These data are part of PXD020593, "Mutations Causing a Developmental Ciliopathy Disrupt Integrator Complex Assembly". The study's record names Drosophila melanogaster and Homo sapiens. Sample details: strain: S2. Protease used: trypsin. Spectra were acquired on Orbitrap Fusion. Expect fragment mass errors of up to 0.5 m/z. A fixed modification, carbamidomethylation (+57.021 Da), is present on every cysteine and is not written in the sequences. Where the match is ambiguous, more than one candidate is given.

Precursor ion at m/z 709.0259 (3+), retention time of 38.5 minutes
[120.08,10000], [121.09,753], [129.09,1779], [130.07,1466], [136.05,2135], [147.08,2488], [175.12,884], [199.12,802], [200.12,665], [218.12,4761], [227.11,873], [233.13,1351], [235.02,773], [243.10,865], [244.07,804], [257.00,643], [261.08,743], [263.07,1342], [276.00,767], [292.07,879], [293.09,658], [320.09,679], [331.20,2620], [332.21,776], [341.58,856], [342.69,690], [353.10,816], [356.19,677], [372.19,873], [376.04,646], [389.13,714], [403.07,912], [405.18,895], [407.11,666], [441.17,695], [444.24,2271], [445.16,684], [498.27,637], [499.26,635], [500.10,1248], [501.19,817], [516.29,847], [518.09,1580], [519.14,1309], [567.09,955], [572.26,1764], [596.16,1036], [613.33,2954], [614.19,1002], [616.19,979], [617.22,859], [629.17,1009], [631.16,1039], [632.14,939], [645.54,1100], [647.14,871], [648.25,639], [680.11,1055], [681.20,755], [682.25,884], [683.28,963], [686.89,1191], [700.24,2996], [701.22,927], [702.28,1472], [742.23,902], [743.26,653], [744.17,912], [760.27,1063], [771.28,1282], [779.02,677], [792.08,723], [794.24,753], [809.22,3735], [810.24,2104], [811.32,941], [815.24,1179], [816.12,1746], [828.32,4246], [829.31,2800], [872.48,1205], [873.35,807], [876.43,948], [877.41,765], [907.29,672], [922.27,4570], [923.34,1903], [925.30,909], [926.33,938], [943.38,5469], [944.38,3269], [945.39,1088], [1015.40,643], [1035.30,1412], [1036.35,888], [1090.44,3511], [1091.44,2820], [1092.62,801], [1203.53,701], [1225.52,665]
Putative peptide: YQDCLELLFDGAQQLIAK (prob. 99%)
PTMs: only the fixed ones | Precursor error: -0.1 ppm | Intensity explained: 54% | Cleavages seen: 16 of 17 | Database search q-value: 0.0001 | Protein: Golgi to ER traffic protein 4 homolog (CG9853, Q9VN19) | Position in protein: 58-75 | Protein's organism: Drosophila melanogaster | Measured neutral mass: 2124.056 Da | Order not fixed by the main ion series: Y1-Q2
Ion assignments: {"Imm-F": 120.08, "y9": 943.38, "y2": 218.12, "b7": 922.27, "y8": 828.32, "b6": 809.22, "y10": 1090.44, "y9 isotope": 944.38, "y6": 700.24, "y10 isotope": 1091.44, "y8 isotope": 829.31, "y3": 331.20, "y1": 147.08, "y4": 444.24, "Imm-Y": 136.05, "b6 isotope": 810.24, "b7 isotope": 923.34, "y5": 572.26, "b8": 1035.30, "y7": 771.28, "b5": 680.11, "y6-NH3": 683.28, "b4": 567.09, "y9-NH3": 926.33, "y6 isotope": 701.22, "b8 isotope": 1036.35, "b2": 292.07, "b6-NH3": 792.08, "b3-H2O": 389.13, "y11": 1203.53, "y4 isotope": 445.16, "b3": 407.11}